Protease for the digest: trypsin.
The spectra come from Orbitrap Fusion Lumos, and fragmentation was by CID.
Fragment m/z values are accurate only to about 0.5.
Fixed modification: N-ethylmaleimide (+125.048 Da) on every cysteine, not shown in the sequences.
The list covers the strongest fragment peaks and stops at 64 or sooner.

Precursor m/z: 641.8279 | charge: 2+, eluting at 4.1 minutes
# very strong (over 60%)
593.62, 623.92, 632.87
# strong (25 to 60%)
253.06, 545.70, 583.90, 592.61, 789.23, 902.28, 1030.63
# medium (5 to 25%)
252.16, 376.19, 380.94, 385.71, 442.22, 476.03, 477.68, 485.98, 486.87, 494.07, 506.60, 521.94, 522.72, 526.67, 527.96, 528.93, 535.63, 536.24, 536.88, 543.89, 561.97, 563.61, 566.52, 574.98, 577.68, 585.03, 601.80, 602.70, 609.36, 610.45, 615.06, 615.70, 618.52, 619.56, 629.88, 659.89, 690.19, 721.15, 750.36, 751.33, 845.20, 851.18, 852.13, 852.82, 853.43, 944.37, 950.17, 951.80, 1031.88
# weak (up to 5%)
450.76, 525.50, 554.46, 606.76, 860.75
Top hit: DHQIVQTTANR [almost certain]
Modifications: none
Formula: C52H87N19O19
Calculated mass: 1281.6426 Da
Mass error: -1.0 ppm
Bonds covered: 5 of 10
Precursor neutral mass: 1281.641 Da
Matched peaks: b2 (253.06); b3 (380.94); b4-18 (476.03); b4 (494.07); y5 (561.97); precursor-18^2+ (632.87); y6 (690.19); b6 (721.15); y7 (789.23); y8 (902.28); y9 (1030.63)